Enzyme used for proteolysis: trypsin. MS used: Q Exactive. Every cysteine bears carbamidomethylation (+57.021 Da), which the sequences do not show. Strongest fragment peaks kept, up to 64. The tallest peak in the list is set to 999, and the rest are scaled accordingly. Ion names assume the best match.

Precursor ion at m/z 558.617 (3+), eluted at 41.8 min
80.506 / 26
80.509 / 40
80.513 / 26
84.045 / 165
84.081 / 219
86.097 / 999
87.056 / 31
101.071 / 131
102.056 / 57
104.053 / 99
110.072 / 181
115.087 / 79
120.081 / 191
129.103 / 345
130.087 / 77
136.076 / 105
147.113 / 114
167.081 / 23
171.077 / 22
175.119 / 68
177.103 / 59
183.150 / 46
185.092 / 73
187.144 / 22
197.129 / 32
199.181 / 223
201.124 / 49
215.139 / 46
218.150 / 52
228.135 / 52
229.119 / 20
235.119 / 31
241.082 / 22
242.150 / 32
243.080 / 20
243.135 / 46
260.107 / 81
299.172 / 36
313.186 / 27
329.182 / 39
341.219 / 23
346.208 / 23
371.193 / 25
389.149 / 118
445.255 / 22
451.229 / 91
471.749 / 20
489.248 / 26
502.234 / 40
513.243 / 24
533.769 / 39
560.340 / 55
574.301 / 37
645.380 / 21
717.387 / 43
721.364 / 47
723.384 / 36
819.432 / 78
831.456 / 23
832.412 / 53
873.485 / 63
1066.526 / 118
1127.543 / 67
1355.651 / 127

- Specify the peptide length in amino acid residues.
  The peptide has 14 residues.

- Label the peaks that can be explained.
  [(147.113, "y1 +K"), (218.150, "y2 +A"), (346.208, "y3 +Q"), (560.340, "y5 +TI"), (260.107, "b2 +MQ"), (389.149, "b3 +E"), (502.234, "b4 +L"), (129.103, "y1-H2O"), (130.087, "y1-NH3"), (201.124, "y2-NH3"), (329.182, "y3-NH3"), (243.080, "b2-NH3"), (313.186, "IQA internal"), (371.193, "QEL internal"), (84.045, "imm E-H2O"), (84.081, "imm K-NH3"), (86.097, "imm L/I"), (101.071, "imm Q"), (102.056, "imm E"), (104.053, "imm M")]

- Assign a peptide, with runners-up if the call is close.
  MQELQPQMQTIQAK
Probability: 0.99

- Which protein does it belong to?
  Membrane protein insertase YidC (yidC, A0A0B7GU02, Treponema phagedenis), residues 418 to 431.

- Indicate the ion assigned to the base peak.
  That's imm L/I at m/z 86.097, in other words the immonium ion of leucine or isoleucine.